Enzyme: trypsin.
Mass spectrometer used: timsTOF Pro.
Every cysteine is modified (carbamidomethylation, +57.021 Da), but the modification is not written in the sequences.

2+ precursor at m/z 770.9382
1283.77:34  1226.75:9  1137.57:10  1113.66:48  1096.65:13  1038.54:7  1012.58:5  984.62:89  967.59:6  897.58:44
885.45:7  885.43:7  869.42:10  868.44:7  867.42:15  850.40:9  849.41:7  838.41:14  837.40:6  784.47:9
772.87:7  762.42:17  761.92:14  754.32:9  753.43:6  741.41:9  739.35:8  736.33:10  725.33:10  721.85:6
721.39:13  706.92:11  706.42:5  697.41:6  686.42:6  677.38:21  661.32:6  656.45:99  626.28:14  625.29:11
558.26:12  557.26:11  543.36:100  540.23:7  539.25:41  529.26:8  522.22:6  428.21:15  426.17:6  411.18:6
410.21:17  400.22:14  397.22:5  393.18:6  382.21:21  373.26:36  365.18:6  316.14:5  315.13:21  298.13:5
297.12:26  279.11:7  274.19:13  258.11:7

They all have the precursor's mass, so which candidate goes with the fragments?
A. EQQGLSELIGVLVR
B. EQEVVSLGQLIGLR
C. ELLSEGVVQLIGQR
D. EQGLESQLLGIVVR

Select D (EQGLESQLLGIVVR).

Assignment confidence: very high
Fragment annotation: 274.19: y2, 373.26: y3, 543.36: y5, 656.45: y6, 897.58: y8, 984.62: y9, 1113.66: y10, 1226.75: y11, 1283.77: y12, 706.42: y13 2+, 258.11: b2, 315.13: b3, 428.21: b4, 557.26: b5, 885.43: b8, 967.59: y9-NH3, 1096.65: y10-NH3, 697.41: y13-H2O 2+, 297.12: b3-H2O, 410.21: b4-H2O, 411.18: b4-NH3, 539.25: b5-H2O, 540.23: b5-NH3, 626.28: b6-H2O, 867.42: b8-H2O, 400.22: a4, 529.26: a5, 761.92: parent-H2O 2+, 762.42: parent-NH3 2+